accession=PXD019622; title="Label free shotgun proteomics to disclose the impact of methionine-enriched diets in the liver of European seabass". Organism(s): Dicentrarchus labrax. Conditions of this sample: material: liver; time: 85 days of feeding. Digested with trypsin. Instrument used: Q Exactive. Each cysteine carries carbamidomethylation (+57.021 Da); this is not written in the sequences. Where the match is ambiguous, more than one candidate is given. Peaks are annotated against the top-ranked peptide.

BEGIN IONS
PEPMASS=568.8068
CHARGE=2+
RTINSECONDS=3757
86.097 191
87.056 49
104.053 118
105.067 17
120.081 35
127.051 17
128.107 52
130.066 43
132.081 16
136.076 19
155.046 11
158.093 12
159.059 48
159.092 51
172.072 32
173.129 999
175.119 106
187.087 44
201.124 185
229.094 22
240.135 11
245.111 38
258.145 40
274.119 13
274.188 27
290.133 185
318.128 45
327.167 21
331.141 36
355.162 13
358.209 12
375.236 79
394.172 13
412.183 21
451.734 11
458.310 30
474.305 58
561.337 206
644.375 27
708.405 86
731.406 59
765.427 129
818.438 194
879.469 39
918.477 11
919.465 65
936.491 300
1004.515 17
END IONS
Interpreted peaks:
  175.119 y1 +R
  274.188 y2 +V
  375.236 y3 +T
  474.305 y4 +V
  561.337 y5 +S
  708.405 y6 +F
  765.427 y7 +G
  879.469 y8 +N
  936.491 y9 +G
  201.124 b2 +SI
  258.145 b3 +G
  158.093 y1-NH3
  358.209 y3-NH3
  918.477 y9-H2O
  919.465 y9-NH3
  240.135 b3-H2O
  355.162 b4-NH3
  412.183 b5-NH3
  173.129 a2
  172.072 internal GN
  229.094 internal GNG
  86.097 imm. L/I
  87.056 imm. N
  120.081 imm. F
Match: SIGNGFSVTVR 99%
Chemical formula: C49H81N15O16
Theoretical neutral mass: 1135.5986 Da
Precursor mass error: +0.4 ppm
Matched intensity: 71%
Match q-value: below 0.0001
Protein match: Solute carrier family 25 member 3 (slc25a3a, A0A8C4EJT0)
Position in protein: 97-107
Protein's organism: Dicentrarchus labrax
Residues whose order the peaks leave open: S1-I2